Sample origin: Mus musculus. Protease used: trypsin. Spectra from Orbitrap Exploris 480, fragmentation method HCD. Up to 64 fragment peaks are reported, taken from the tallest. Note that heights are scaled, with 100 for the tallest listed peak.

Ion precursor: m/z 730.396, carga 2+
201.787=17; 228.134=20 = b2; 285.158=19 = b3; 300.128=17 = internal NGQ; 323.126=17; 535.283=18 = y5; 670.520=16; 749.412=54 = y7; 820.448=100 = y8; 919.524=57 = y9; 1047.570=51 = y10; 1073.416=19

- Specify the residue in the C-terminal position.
  Arginine [R].

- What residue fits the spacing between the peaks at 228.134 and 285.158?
  Peak-to-peak difference 57.024; matches glycine (G), residue mass 57.021.

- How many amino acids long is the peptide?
  Number of residues: 14.

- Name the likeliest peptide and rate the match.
    LNGQQVATLSATTR, 0.99

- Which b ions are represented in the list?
  b2 and b3.

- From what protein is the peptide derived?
  Stabilin-1 (Stab1, Q8R4Y4), residues 1070 to 1083.

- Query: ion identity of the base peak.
  mz=820.448; ion=y8; description=the last 8 residues (ATLSATTR), charge 1+

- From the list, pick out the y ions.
  y5, y7, y8, y9 and y10.